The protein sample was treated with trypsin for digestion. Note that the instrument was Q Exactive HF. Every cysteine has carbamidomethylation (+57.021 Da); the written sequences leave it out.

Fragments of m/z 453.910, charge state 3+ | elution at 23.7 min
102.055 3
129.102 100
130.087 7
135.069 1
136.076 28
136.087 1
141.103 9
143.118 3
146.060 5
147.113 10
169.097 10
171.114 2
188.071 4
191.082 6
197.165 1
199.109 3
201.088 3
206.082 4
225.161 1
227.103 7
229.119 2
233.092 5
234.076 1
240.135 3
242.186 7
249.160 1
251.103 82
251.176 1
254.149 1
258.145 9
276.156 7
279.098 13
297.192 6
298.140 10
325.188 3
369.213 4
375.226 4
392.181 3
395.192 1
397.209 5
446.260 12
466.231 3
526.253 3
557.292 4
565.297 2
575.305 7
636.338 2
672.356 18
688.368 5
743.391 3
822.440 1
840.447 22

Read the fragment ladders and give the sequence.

Neutral precursor mass: 1358.708 Da, from m/z 453.910 at charge 3+.

y series | from C-terminus | start H2O + H+ (19.018):
y1 147.113: +128.095 = K
y2 276.156: +129.043 = E
y3 375.226: +99.070 = V
y4 446.260: +71.034 = A
y5 575.305: +129.045 = E
y6 672.356: +97.051 = P
y7 743.391: +71.035 = A
y8 840.447: +97.056 = P
From the end of the y ladder to the whole peptide (MH+): 519.27 = a gap (residues unknown)

b ions: N-terminus first, starting mass one proton (1.007):
b2 279.098: +278.091 = a gap, perhaps D + Y, or F + M, or M + M(+15.99)
b3 392.181: +113.083 = L/I
b? 688.368: +296.187 = a gap (residues unknown)

b 392.181 plus y 840.447 differs from the neutral mass plus two protons by 128.09 = K

From these steps alone: <278.091>LKPAPEAVEK. Read L as L or I.

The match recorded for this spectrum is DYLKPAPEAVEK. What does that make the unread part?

278.091 = DY (calculated 278.090)
The whole peptide comes to 1358.708 Da, against 1358.708 measured.

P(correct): 99%
Annotated peaks:
| m/z | ion |
|---|---|
| 147.113 | y1 |
| 276.156 | y2 |
| 375.226 | y3 |
| 446.260 | y4 |
| 575.305 | y5 |
| 672.356 | y6 |
| 743.391 | y7 |
| 840.447 | y8 |
| 279.098 | b2 |
| 392.181 | b3 |
| 688.368 | b6 |
| 129.102 | y1-H2O |
| 130.087 | y1-NH3 |
| 258.145 | y2-H2O |
| 557.292 | y5-H2O |
| 822.440 | y8-H2O |
| 251.103 | a2 |
| 141.103 | internal PA-CO |
| 143.118 | internal AV-CO |
| 169.097 | internal PA |
| 171.114 | internal AV |
| 199.109 | internal PE-CO |
| 201.088 | internal EA |
| 227.103 | internal PE |
| 229.119 | internal VE |
| 242.186 | internal LK |
| 297.192 | internal KPA |
| 298.140 | internal APE |
| 395.192 | internal PAPE |
| 397.209 | internal PEAV |
| 466.231 | internal PAPEA |
| 526.253 | internal PEAVE |
| 565.297 | internal PAPEAV |
| 102.055 | immonium E |
| 136.076 | immonium Y |